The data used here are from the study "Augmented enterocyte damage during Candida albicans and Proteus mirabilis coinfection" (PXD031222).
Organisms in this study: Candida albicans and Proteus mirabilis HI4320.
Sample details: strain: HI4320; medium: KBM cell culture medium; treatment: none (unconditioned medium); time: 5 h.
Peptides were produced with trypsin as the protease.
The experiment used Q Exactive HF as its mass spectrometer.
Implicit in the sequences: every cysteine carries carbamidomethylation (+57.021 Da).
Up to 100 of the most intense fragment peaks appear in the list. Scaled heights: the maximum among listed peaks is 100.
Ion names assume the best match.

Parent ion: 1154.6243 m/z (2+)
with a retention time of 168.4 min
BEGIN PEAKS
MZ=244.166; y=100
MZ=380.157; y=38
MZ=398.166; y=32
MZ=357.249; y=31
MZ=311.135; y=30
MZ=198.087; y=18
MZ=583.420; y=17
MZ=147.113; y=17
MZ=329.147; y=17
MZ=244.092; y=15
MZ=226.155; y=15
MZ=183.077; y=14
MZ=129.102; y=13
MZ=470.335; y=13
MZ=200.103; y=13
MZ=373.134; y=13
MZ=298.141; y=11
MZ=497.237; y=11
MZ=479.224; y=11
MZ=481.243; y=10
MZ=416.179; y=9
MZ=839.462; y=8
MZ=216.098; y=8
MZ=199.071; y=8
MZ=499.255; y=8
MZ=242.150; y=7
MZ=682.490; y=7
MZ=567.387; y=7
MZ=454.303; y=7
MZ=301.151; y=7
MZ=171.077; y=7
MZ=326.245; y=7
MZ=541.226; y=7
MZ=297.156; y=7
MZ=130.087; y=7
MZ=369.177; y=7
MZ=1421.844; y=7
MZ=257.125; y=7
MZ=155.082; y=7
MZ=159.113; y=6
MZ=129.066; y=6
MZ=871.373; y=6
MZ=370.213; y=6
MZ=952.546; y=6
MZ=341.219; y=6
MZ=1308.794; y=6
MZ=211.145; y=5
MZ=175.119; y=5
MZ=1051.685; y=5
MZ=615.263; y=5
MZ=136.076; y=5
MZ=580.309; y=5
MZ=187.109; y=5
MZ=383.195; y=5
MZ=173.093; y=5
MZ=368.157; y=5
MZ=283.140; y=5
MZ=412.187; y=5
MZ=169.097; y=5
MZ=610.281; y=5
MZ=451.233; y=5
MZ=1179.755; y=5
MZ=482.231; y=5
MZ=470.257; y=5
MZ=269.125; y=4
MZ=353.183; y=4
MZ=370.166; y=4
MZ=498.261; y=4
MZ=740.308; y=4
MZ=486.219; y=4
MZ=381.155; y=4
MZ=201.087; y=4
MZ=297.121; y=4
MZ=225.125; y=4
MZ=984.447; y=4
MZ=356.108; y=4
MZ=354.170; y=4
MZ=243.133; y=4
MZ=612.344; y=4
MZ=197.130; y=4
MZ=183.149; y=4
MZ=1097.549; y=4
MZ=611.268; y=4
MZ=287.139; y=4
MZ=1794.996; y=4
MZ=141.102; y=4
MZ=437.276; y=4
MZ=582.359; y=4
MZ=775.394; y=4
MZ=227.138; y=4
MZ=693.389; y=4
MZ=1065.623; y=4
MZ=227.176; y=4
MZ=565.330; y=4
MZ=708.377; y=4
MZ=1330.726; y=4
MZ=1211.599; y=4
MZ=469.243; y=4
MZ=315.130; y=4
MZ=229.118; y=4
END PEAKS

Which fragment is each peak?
{"244.166": "y2+", "398.166": "b4-H2O+", "357.249": "y3+", "311.135": "b3-H2O+", "198.087": "QS-H2O internal", "583.420": "y5+", "147.113": "y1+", "329.147": "b3+", "244.092": "NE internal", "226.155": "y2-H2O+", "183.077": "b2-H2O+", "129.102": "y1-H2O+", "470.335": "y4+", "200.103": "AQ internal", "373.134": "NEE internal", "497.237": "b5-H2O+", "416.179": "b4+", "216.098": "QS internal", "499.255": "LEQQ internal", "242.150": "QL internal", "682.490": "y6+", "454.303": "LQVL internal", "301.151": "a3+", "326.245": "VLL internal", "130.087": "y1-NH3+", "257.125": "QQ internal", "159.113": "SV-CO internal", "341.219": "LQV internal", "1308.794": "y11+", "211.145": "LP internal", "1051.685": "y9+", "187.109": "SV internal", "173.093": "a2+", "169.097": "SV-H2O internal", "1179.755": "y10+", "486.219": "NEEL internal", "201.087": "b2+", "225.125": "EL-H2O internal", "243.133": "EL internal", "183.149": "LP-CO internal", "227.138": "y2-NH3+", "227.176": "LL internal"}

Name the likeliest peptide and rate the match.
{"EAQSVNEELEQQLQVLLLPK": 0.99}

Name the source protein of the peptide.
Peptide chain release factor 1 (prfA, B4EVR7, Proteus mirabilis), residues 84 to 103.